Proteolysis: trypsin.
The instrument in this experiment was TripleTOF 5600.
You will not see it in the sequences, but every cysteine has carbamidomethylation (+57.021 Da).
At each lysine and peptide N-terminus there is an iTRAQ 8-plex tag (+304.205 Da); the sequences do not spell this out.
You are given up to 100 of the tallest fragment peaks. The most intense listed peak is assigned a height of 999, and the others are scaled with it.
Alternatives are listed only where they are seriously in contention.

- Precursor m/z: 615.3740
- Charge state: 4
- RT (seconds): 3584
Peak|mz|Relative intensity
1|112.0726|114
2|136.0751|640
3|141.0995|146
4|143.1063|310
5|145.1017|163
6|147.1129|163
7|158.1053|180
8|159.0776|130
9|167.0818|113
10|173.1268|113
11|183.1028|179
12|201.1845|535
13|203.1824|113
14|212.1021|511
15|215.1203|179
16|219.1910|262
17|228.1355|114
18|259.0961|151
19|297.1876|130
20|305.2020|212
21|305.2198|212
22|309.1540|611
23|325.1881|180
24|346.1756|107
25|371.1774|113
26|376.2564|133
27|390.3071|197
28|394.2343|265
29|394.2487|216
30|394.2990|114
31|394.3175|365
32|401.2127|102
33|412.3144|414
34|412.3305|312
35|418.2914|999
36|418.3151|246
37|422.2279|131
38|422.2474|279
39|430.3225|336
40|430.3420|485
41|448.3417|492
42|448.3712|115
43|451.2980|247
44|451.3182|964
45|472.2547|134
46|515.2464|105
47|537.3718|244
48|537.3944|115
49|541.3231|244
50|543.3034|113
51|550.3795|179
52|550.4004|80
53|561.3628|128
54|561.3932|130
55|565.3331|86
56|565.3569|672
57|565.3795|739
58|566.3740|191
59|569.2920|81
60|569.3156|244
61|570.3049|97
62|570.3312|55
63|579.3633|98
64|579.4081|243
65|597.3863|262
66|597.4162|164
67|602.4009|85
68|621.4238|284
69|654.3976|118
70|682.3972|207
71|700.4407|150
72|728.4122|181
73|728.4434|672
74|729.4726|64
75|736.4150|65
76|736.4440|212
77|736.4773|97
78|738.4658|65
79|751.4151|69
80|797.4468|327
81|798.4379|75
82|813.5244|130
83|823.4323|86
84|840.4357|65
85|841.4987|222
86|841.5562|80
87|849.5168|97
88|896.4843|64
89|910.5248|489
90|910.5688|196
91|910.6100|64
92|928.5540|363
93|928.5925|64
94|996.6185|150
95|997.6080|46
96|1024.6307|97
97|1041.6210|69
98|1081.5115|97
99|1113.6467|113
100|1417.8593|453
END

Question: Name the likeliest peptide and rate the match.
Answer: LFYLSIPPNIFIDAVK
Confidence: confident

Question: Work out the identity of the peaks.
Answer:
y1 +K 451.32
y2 +V 550.38
y3 +A 621.42
y4 +D 736.44
y5 +I 849.52
y6 +F 996.62
y10 1417.86
b1 +L 418.29
b2 +F 565.36
b3 +Y 728.41
b4 +L 841.50
b5 +S 928.55
b6 +I 1041.62
b5-H2O 910.52
a1 390.31
a2 537.37
a3 700.44
int PPN 309.15
int PNIF 472.25
Y immonium 136.08

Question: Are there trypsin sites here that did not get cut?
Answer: It has none.

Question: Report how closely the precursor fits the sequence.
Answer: Using the theoretical m/z of 615.3697, one obtains an error of +7.0 ppm.